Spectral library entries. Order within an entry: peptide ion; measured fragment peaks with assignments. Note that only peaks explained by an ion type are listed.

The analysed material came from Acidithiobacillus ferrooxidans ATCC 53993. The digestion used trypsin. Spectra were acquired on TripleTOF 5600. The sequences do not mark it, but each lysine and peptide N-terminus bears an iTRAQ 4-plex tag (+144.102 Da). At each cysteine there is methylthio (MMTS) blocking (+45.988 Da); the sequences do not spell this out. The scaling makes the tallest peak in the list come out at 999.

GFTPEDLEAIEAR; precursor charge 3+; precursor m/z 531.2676
'102.055','158' [E immonium] '120.082','328' [F immonium] '158.091','144' [y_1-NH3] '175.118','225' [y_1] '202.130','241' [b_1]
'229.128','144' [y_2-NH3] '246.156','469' [y_2] '321.204','271' [a_2] '342.128','224' [int(PED)] '349.199','412' [b_2]
'375.199','250' [y_3] '422.250','219' [a_3] '432.234','612' [b_3-H2O] '450.245','886' [b_3] '488.280','355' [y_4]
'559.318','762' [y_5] '670.352','191' [y_6-H2O] '676.340','254' [b_5] '688.358','576' [y_6] '791.367','999' [b_6]
'801.448','127' [y_7]
Conf.: high

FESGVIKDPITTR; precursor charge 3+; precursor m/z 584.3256
'259.140','143' [y_2-NH3] '421.222','184' [b_2] '501.320','530' [int(IKD)] '508.255','143' [b_3] '565.275','311' [b_4]
'570.320','157' [y_5-NH3] '587.352','999' [y_5] '646.336','146' [b_5-H2O] '664.342','123' [b_5] '974.577','118' [y_7]
Conf.: high

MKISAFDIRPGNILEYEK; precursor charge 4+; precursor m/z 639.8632
'120.079','419' [F immonium] '136.075','364' [Y immonium] '269.125','239' [int(PGN)] '291.213','999' [y_1] '402.243','293' [y_2-H2O]
'420.261','518' [y_2] '541.296','358' [b_7 2+] '548.349','289' [b_2] '583.323','481' [y_3] '633.427','238' [a_3]
'694.356','323' [y_4-H2O] '712.368','421' [y_4] '730.441','195' [b_4-H2O] '825.438','304' [y_5] '948.518','226' [y_15 2+]
'1081.598','583' [b_7] '1475.818','515' [y_11] '1618.913','535' [b_12]
Conf.: high

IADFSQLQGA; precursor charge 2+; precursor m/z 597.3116
'101.071','64' [Q immonium] '120.081','75' [F immonium] '145.110','149' [cleaved tag] '147.076','32' [y_2] '230.200','62' [a_1]
'257.126','112' [y_3-H2O] '258.197','123' [b_1] '329.230','62' [b_2] '444.254','999' [b_3] '573.315','64' [b_4-H2O]
'591.319','390' [b_4] '660.342','451' [b_5-H2O] '678.358','239' [b_5] '778.421','103' [a_6] '788.405','259' [b_6-H2O]
'806.412','358' [b_6] '919.505','57' [b_7]
Conf.: high

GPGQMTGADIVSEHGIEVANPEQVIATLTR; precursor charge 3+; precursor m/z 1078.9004
'110.069','206' [H immonium] '355.163','157' [int(PEQ)] '484.261','221' [b_4] '561.332','131' [y_5] '615.307','208' [b_5]
'716.339','136' [b_6] '791.372','185' [b_15 2+] '844.426','131' [b_8] '901.548','221' [y_8] '959.445','999' [b_9]
'1072.513','445' [b_10] '1127.647','777' [y_10] '1171.583','210' [b_11] '1241.701','428' [y_11] '1312.737','571' [y_12]
'1411.797','390' [y_13] '1468.750','118' [y_28 2+] '1524.723','112' [b_14] '1540.861','488' [y_14] '1692.917','108' [y_16-H2O]
'1710.944','788' [y_16] '1823.849','337' [b_17]
Conf.: high